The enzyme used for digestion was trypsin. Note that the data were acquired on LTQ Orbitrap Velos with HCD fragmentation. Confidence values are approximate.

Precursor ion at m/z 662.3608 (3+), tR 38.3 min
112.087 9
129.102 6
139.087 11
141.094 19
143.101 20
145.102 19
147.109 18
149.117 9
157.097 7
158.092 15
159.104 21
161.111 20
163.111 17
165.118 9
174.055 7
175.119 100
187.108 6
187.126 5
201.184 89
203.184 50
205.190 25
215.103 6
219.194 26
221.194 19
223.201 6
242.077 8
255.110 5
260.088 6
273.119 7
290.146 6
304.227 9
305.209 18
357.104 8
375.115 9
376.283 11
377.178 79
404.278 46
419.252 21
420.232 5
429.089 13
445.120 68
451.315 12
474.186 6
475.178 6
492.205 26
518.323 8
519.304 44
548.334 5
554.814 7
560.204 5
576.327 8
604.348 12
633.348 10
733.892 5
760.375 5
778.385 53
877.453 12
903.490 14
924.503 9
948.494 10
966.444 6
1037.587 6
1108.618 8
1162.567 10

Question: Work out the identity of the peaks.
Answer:
175.119,y(1)+ +R
290.146,y(2)+ +D
377.178,y(3)+ +S
492.205,y(4)+ +D
924.503,y(5)+ +K[iTRAQ8plex]
1037.587,y(6)+ +L
1108.618,y(7)+ +A
554.814,y(7)++
604.348,y(8)++ +V
733.892,y(11)++ +GSD
404.278,b(1)+ +[iTRAQ8plex]-V
519.304,b(2)+ +D
576.327,b(3)+ +G
778.385,b(5)+ +SD
877.453,b(6)+ +V
948.494,b(7)+ +A
158.092,y(1)-NH3+
273.119,y(2)-NH3+
474.186,y(4)-H2O+
475.178,y(4)-NH3+
760.375,b(5)-H2O+
376.283,a(1)+
548.334,a(3)+
187.108,internal-DV-CO
215.103,internal-DV
242.077,internal-DGS-H2O
260.088,internal-DGS
375.115,internal-DGSD
112.087,imm R-NH3
305.209,whole tag

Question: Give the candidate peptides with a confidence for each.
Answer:
#1 [iTRAQ8plex]-VDGSDVALK[iTRAQ8plex]DSDR: 99%